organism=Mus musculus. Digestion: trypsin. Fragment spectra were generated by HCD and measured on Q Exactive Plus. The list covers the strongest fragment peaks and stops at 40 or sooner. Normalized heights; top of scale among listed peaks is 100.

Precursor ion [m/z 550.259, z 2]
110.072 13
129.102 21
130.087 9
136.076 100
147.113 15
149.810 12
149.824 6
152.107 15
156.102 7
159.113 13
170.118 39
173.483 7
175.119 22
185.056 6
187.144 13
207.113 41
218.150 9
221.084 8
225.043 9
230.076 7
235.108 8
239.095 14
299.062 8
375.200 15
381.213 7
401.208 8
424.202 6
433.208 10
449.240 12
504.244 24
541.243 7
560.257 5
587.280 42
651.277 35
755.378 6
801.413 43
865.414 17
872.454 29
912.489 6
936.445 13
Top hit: YAK[hydroxyisobutyryl]M[Oxidation]EAER - strong, 90%
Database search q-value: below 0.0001 | Organism: Mus musculus | Residues the ladder does not order: A6-E7
Fragment assignments:
136.076  immonium Y
801.413  y6-CH4SO+
587.280  y5-CH4SO+
207.113  a2+
651.277  y5+
872.454  y7-CH4SO+
504.244  y4+
175.119  y1+
865.414  y6+
375.200  y3+
936.445  y7+
449.240  b3+
433.208  y6++
401.208  y6-CH4SO++
235.108  b2+
424.202  y6-H2O++